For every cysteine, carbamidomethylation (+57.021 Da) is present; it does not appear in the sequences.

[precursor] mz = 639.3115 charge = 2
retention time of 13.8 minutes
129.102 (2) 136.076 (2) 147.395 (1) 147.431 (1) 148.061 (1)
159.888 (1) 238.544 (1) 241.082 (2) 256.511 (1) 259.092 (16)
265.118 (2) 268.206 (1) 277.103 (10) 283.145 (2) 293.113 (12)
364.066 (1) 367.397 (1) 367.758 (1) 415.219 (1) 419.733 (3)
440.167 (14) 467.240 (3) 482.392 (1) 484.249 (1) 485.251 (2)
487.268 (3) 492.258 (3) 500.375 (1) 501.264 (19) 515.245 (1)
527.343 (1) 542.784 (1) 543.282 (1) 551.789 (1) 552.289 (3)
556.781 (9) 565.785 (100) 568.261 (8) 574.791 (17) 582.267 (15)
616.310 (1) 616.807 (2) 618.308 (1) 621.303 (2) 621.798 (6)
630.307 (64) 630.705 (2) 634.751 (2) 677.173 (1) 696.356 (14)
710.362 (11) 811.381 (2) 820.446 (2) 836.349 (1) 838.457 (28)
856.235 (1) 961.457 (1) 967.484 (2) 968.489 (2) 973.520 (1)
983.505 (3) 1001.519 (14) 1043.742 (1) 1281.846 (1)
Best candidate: FYRDKKYEE (0.99)
Modified residues: none | Formula: C59H84N14O18 | Calculated mass: 1276.6088 Da | Precursor error: -0.3 ppm | Order taken from the database: F1-Y2
Fragment assignments:
- y1, 148.061
- y2, 277.103
- y3, 440.167
- y4, 568.261
- y5, 696.356
- y6, 811.381
- y7, 967.484
- y7 2+, 484.249
- b3, 467.240
- b4, 582.267
- b5, 710.362
- b6, 838.457
- b6 2+, 419.733
- b7, 1001.519
- b7 2+, 501.264
- b8 2+, 565.785
- y2-H2O, 259.092
- b6-H2O, 820.446
- b7-H2O, 983.505
- b7-H2O 2+, 492.258
- b8-H2O 2+, 556.781
- a2, 283.145
- a7, 973.520
- prec-H2O 2+, 630.307
- internal-YE-CO, 265.118
- internal-YE, 293.113
- imm(Y), 136.076
- y7 isotope, 968.489

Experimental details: Experimental condition: run type: standard. Note that fragmentation was by HCD. Origin: chemical peptide synthesis.